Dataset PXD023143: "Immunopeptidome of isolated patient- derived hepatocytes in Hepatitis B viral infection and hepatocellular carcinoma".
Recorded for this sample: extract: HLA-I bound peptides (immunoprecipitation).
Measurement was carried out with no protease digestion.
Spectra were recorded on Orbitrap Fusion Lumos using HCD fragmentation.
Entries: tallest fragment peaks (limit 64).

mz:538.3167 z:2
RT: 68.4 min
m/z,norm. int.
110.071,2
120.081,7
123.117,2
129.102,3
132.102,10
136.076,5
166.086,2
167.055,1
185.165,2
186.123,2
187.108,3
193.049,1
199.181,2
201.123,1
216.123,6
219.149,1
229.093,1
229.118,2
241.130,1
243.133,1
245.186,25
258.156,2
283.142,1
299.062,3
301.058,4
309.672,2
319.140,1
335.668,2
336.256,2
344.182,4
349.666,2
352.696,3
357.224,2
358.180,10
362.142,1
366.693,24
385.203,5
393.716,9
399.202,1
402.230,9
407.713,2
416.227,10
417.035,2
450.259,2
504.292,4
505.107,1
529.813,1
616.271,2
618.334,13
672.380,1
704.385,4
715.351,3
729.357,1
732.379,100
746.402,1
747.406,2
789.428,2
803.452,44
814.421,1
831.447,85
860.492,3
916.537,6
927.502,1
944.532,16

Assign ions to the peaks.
{"b6": 732.38, "b7": 831.45, "a7": 803.45, "y2": 245.19, "b6++": 366.69, "b8": 944.53, "b5": 618.33, "y1": 132.10, "b6-NH3++": 358.18, "b7++": 416.23, "Imm-F": 120.08, "a8": 916.54, "a6": 704.39, "b4": 504.29, "b6-NH3": 715.35, "b7-NH3++": 407.71, "b2": 258.16, "b3": 357.22, "b5++": 309.67, "b7-NH3": 814.42, "b2-NH3": 241.13, "int(NN)": 229.09, "b8-NH3": 927.50}

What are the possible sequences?
TRVFNNVLL (secure)

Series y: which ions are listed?
y1 and y2.

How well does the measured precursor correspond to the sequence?
Since the calculated m/z is 538.3166, the error works out to +0.2 ppm.